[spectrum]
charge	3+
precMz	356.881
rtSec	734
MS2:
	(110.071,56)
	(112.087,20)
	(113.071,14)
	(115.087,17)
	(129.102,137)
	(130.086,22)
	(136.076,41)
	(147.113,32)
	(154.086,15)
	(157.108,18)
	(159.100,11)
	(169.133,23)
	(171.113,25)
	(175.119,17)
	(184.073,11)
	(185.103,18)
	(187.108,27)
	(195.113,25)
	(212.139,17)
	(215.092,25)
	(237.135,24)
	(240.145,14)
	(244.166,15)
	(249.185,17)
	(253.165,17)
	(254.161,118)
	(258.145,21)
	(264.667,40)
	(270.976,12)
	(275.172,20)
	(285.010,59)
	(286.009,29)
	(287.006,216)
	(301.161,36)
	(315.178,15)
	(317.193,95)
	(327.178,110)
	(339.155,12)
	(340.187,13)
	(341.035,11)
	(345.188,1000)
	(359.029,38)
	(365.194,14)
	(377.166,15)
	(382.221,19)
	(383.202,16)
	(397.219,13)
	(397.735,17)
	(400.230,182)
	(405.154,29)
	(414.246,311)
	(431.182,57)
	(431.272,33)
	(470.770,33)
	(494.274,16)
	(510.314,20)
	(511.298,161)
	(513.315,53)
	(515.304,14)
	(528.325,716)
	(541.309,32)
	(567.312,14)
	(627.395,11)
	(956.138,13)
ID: RTSPVPRQK
ID confidence: high
Modified residues: none
Molecular formula: C45H81N17O13
Theoretical neutral mass: 1067.6200 Da
Measured neutral mass: 1067.621 Da
Fragment ions: 112.087 -> immonium R-NH3, 129.102 -> y1-H2O, 130.086 -> y1-NH3, 147.113 -> y1, 240.145 -> b2-H2O, 254.161 -> internal PR, 258.145 -> y2-NH3, 264.667 -> y4++, 275.172 -> y2, 317.193 -> a3, 327.178 -> b3-H2O, 345.188 -> b3, 382.221 -> internal PRQ, 397.735 -> b7++, 414.246 -> y3-NH3, 431.272 -> y3, 510.314 -> y4-H2O, 511.298 -> y4-NH3, 513.315 -> a5, 528.325 -> y4, 541.309 -> b5, 627.395 -> y5

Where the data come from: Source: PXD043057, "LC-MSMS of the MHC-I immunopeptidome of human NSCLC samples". Source organism: Homo sapiens. Recorded for this sample: material: lung tumor tissue; clinical group: non-small cell lung carcinoma; extract: MHC class I immunoprecipitation (W6/32), eluted peptides. The peptides were not produced by a protease digestion step. Note that the instrument was orbitrap.